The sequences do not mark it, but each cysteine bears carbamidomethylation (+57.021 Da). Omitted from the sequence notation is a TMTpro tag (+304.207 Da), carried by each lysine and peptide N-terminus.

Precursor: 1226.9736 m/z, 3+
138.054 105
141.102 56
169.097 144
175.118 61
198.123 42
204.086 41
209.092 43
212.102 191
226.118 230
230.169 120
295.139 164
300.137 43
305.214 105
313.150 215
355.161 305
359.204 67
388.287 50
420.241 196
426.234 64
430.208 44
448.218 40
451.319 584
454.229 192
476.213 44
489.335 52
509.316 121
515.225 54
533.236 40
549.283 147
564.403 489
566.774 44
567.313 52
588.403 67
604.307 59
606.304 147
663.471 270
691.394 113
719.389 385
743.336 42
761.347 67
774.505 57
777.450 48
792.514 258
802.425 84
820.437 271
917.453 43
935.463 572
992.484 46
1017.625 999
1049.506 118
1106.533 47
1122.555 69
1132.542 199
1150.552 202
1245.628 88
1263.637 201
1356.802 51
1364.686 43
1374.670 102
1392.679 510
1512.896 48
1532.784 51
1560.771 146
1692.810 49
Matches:
* DEGLTN(deam)GGTLEPAMPNTYGVEPLPQEVLK: 99%
Mods: deamidation on N6
Molecular formula: C150[13C]14H262N34[15N]4O54S
Matched intensity: 88%
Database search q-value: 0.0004
Observed mass: 3677.899 Da
Interpreted peaks: int. PA-CO = 141.102; int. PA = 169.097; int. PQ-CO = 198.123; int. PN = 212.102; int. PQ = 226.118; int. PNT-H2O = 295.139; int. PAM = 300.137; whole tag = 305.214; int. PNT = 313.150; int. PQE = 355.161; b1 = 420.241; y1 = 451.319; int. PQEV = 454.229; int. PNTY = 476.213; y6++ = 509.316; int. PNTYG = 533.236; b2 = 549.283; y2 = 564.403; int. PQEVL = 567.313; b3 = 606.304; y3 = 663.471; a4 = 691.394; b4 = 719.389; y4-H2O = 774.505; y4 = 792.514; b5-H2O = 802.425; b5 = 820.437; b6-H2O = 917.453; b6 = 935.463; b7 = 992.484; y6 = 1017.625; b8 = 1049.506; a9 = 1122.555; b9-H2O = 1132.542; b9 = 1150.552; b10-H2O = 1245.628; b10 = 1263.637; y9 = 1356.802; a11 = 1364.686; b11-H2O = 1374.670; b11 = 1392.679; y11 = 1512.896; a13 = 1532.784; b13 = 1560.771

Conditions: The sample originates from Mus musculus. Experimental condition: material: chondrocytes; extract: total protein (unenriched); fraction: 04. Digestion enzyme: trypsin. Spectra were acquired on Orbitrap Fusion Lumos.